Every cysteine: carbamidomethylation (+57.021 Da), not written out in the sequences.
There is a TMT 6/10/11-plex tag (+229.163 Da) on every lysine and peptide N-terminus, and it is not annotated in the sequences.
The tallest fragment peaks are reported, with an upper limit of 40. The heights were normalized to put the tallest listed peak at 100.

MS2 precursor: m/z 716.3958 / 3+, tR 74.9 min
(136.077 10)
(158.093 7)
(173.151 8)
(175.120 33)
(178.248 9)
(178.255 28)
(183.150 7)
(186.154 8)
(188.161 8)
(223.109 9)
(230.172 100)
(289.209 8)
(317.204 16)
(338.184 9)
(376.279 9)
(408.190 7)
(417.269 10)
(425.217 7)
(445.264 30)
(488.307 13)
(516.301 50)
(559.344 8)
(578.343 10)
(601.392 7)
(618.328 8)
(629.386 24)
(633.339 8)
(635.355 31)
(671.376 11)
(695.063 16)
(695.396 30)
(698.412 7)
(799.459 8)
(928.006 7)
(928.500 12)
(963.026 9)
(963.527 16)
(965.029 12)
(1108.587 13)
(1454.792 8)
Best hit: SQALSM[+15.9949]EYKPLSYR (high)
Chemical formula: C90[13C]8H157N21[15N]2O28S | Calculated mass: 2146.1498 Da | Error: +7.3 ppm | Intensity explained: 73% | Bonds covered: 9 of 13 | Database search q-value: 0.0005 | Source protein: Ferredoxin (Dhaf_4618, B8FXL8) | Location: 282-295 | Residues whose order the peaks leave open: S5-E7, Y8-K9, P10-L11
Matched peaks:
136.08: Imm-Y
158.09: y1-NH3+
175.12: y1+
230.17: tag ion
289.21: a1+
317.20: b1+
338.18: y2+
408.19: y3-NH3+
417.27: a2+
425.22: y3+
445.26: b2+
488.31: a3+
516.30: b3+
578.34: y7++
601.39: a4+
618.33: y5-NH3+
629.39: b4+
635.36: y5+
695.06: p-CH4SO+++
695.40: p-CH4SO+++ M+1
698.41: b5-H2O+
799.46: b6-CH4SO+
928.50: b7-CH4SO+
1454.79: y10-CH4SO+

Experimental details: Organism of origin: Desulfitobacterium hafniense DCB-2. Conditions of this sample: strain: DCB-2; material: cells; extract: OFF-Gel peptide fraction; fraction: 12. Proteolytic enzyme: trypsin. Fragmentation by HCD; spectra measured on Orbitrap Fusion Lumos.